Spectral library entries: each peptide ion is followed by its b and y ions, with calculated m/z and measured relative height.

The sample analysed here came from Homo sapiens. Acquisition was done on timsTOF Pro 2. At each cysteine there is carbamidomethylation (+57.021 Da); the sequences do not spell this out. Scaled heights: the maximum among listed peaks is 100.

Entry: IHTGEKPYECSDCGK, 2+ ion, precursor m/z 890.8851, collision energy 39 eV
(364.165, 74%) [y3]
(538.262, 71%) [b5]
(666.357, 42%) [b6]
(726.255, 100%) [y6]
(855.297, 28%) [y7]
(1055.516, 41%) [b9]
(1115.413, 51%) [y9]
(1215.546, 35%) [b10]
(1577.636, 54%) [b13]

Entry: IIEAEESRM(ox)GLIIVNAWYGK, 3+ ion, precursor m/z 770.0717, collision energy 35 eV
(227.175, 39%) [b2]
(427.255, 27%) [b4]
(556.298, 30%) [b5]
(690.871, 36%) [y12^2]
(736.395, 27%) [b13^2]
(772.372, 32%) [b7]
(876.959, 51%) [y15^2]
(878.469, 27%) [b16^2]
(941.480, 100%) [y16^2]
(1041.520, 54%) [y18^2]
(1098.062, 51%) [y19^2]

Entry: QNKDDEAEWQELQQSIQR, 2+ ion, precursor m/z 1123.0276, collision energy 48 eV
(371.204, 96%) [b3]
(416.262, 81%) [y3]
(486.231, 52%) [b4]
(601.258, 73%) [b5]
(631.352, 68%) [y5]
(730.300, 50%) [b6]
(759.411, 100%) [y6]
(801.337, 27%) [b7]
(872.495, 61%) [y7]
(930.380, 51%) [b8]
(1129.596, 94%) [y9]
(1315.675, 52%) [y10]

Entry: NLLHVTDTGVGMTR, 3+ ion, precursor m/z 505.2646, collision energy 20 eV
(276.167, 44%) [y2]
(282.152, 73%) [y5^2]
(341.218, 28%) [b3]
(397.214, 67%) [b7^2]
(407.207, 51%) [y3]
(464.229, 100%) [y4]
(476.248, 57%) [b9^2]
(478.277, 21%) [b4]
(525.783, 54%) [b10^2]
(554.293, 40%) [b11^2]
(563.297, 55%) [y5]
(577.346, 34%) [b5]
(620.318, 8%) [y6]
(643.830, 35%) [y12^2]
(678.393, 11%) [b6]
(721.366, 28%) [y7]
(793.420, 48%) [b7]
(836.393, 29%) [y8]
(894.468, 24%) [b8]
(937.441, 33%) [y9]
(951.489, 57%) [b9]
(1036.509, 16%) [y10]
(1107.579, 37%) [b11]

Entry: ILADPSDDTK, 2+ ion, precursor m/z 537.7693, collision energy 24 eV
(248.160, 35%) [y2]
(363.187, 29%) [y3]
(478.214, 42%) [y4]
(565.246, 44%) [y5]
(662.299, 51%) [y6]
(777.326, 33%) [y7]
(827.378, 10%) [b8]
(848.363, 100%) [y8]
(961.447, 43%) [y9]

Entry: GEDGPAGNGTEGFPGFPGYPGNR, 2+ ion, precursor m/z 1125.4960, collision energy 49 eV
(443.236, 63%) [y4]
(527.210, 50%) [b6]
(663.321, 96%) [y6]
(755.295, 90%) [b9]
(760.374, 99%) [y7]
(856.343, 93%) [b10]
(964.464, 100%) [y9]
(985.386, 74%) [b11]
(1042.407, 76%) [b12]
(1061.516, 59%) [y10]
(1189.476, 51%) [b13]
(1265.606, 43%) [y12]
(1552.718, 58%) [y15]

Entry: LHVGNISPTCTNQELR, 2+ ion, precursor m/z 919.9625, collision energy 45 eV
(350.219, 100%) [b3]
(407.240, 78%) [b4]
(521.283, 37%) [b5]
(634.367, 76%) [b6]
(721.399, 72%) [b7]
(919.500, 56%) [b9]
(920.425, 86%) [y7]
(1021.473, 33%) [y8]
(1118.526, 59%) [y9]
(1180.578, 44%) [b11]
(1205.558, 50%) [y10]
(1489.706, 34%) [y13]
(1588.775, 50%) [y14]

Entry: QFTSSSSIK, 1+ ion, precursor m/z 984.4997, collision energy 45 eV
(276.134, 74%) [b2]
(377.182, 91%) [b3]
(434.261, 86%) [y4]
(521.293, 100%) [y5]
(608.325, 61%) [y6]
(709.373, 53%) [y7]
(725.310, 28%) [b7]
(856.441, 64%) [y8]

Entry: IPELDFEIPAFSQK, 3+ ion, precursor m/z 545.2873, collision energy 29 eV
(275.171, 44%) [y2]
(339.184, 63%) [y6^2]
(340.187, 28%) [b3]
(362.203, 100%) [y3]
(509.272, 55%) [y4]
(568.298, 21%) [b5]
(580.309, 49%) [y5]
(677.362, 67%) [y6]
(715.366, 29%) [b6]
(790.446, 32%) [y7]
(844.409, 31%) [b7]
(957.493, 26%) [b8]

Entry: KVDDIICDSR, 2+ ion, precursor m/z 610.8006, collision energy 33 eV
(377.178, 50%) [y3]
(458.225, 43%) [b4]
(537.209, 84%) [y4]
(571.309, 42%) [b5]
(650.293, 100%) [y5]
(684.393, 41%) [b6]
(763.377, 70%) [y6]
(844.423, 37%) [b7]
(878.404, 73%) [y7]
(959.450, 43%) [b8]
(993.431, 41%) [y8]
(1092.499, 43%) [y9]

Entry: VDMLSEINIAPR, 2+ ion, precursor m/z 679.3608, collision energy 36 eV
(343.209, 20%) [y3]
(346.143, 31%) [b3]
(456.293, 24%) [y4]
(459.227, 23%) [b4]
(546.259, 16%) [b5]
(570.336, 100%) [y5]
(675.302, 22%) [b6]
(683.420, 37%) [y6]
(788.386, 12%) [b7]
(812.462, 24%) [y7]
(899.495, 84%) [y8]
(1012.579, 31%) [y9]
(1143.619, 19%) [y10]
(1258.646, 19%) [y11]

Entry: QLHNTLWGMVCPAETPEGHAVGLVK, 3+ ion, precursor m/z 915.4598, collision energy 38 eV
(379.209, 45%) [b3]
(416.287, 34%) [y4]
(503.788, 38%) [y10^2]
(515.355, 67%) [y5]
(541.266, 37%) [b9^2]
(554.311, 100%) [y11^2]
(586.392, 38%) [y6]
(590.800, 41%) [b10^2]
(594.299, 28%) [b5]
(654.351, 50%) [y13^2]
(670.816, 42%) [b11^2]
(702.878, 49%) [y14^2]
(707.383, 30%) [b6]
(723.451, 38%) [y7]
(754.860, 22%) [b13^2]
(782.893, 35%) [y15^2]
(819.382, 47%) [b14^2]
(869.906, 49%) [b15^2]
(893.463, 44%) [b7]
(897.948, 8%) [y17^2]
(909.515, 23%) [y9]
(918.432, 68%) [b16^2]
(926.458, 37%) [y18^2]
(950.484, 36%) [b8]
(1006.568, 62%) [y10]
(1019.498, 64%) [y19^2]
(1076.040, 27%) [y20^2]
(1081.525, 65%) [b9]
(1107.616, 49%) [y11]
(1115.512, 34%) [b20^2]
(1126.564, 39%) [y21^2]
(1180.593, 28%) [b10]
(1183.585, 29%) [y22^2]
(1236.658, 29%) [y12]
(1340.624, 34%) [b11]
(1404.748, 29%) [y14]